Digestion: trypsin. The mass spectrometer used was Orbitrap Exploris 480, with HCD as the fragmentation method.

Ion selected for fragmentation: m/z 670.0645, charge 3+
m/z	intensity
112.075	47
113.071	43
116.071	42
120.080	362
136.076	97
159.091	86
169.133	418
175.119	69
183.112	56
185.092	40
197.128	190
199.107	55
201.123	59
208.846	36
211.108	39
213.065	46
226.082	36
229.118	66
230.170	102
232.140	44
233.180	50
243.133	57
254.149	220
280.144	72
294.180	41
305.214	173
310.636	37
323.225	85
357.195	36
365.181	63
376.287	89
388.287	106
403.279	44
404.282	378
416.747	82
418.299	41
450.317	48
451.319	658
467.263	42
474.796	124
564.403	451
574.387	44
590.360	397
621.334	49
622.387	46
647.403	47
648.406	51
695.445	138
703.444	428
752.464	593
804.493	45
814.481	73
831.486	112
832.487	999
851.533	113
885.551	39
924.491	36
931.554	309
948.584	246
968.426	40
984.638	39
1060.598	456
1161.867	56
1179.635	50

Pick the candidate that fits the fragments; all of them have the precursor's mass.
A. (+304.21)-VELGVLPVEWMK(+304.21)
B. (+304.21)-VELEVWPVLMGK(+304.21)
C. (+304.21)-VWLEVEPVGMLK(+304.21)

Best fit: C
Matches (b and y ions) = 3 for A, 7 for B and 13 for C.

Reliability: near certain, 99%
Ions assigned: {"y1": 451.319, "y2": 564.403, "y3": 695.445, "y4": 752.464, "y5": 851.533, "y6": 948.584, "y6(2+)": 474.796, "b1": 404.282, "b2": 590.360, "b3": 703.444, "b4": 832.487, "b5": 931.554, "b6": 1060.598, "b4-H2O": 814.481, "a1": 376.287, "a4": 804.493, "internal PV-CO": 169.133, "internal PV": 197.128, "internal EV-CO": 201.123, "internal EV-H2O": 211.108, "internal EV": 229.118, "internal LE": 243.133, "internal PVG": 254.149, "imm W": 159.091, "cleaved tag": 305.214}